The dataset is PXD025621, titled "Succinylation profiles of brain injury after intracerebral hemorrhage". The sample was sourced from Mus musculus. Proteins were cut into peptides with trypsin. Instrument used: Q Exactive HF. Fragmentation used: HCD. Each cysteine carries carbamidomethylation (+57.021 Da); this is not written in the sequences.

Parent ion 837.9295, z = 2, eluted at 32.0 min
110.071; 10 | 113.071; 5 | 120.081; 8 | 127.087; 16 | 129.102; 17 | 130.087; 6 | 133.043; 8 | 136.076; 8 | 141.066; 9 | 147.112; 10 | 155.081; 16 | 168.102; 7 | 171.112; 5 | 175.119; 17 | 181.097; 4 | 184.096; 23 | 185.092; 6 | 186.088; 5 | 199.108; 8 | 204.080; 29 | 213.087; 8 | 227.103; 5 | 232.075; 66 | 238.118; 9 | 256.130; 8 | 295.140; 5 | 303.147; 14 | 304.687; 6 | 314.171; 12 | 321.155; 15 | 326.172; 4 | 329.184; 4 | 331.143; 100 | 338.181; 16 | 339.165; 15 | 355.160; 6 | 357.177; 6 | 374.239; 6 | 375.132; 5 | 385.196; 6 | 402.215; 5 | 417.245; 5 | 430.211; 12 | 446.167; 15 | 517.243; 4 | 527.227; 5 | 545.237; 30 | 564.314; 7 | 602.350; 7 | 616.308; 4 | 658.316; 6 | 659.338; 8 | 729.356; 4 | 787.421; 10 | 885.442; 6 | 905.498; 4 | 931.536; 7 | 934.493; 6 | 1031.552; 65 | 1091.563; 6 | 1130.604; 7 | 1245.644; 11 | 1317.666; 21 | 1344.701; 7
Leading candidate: CAVVDVPFGGAK(succ)AGVK (confidence 0.99)
Molecular formula: C74H119N19O23S
Error: -0.1 ppm
Backbone bonds with an ion: 10 of 15
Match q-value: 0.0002
Protein: Glutamate dehydrogenase 1, mitochondrial (Glud1, P26443)
Protein's organism: Mus musculus
Stretches of unproven order: C1-A2, G9-A11, A13-V15
Fragment assignments:
120.081 → imm(F)
129.102 → y1-H2O+
130.087 → y1-NH3+
133.043 → a1+
147.112 → y1+
171.112 → internal-AV
186.088 → internal-GGA
204.080 → a2+
232.075 → b2+
303.147 → a3+
314.171 → internal-VVD
331.143 → b3+
357.177 → internal-GAK(succ)
374.239 → y4+
402.215 → a4+
430.211 → b4+
517.243 → a5+
527.227 → b5-H2O+
545.237 → b5+
602.350 → y5+
658.316 → internal-PFGGAK(succ)
787.421 → y8+
934.493 → y9+
1031.552 → y10+
1245.644 → y12+
1344.701 → y13+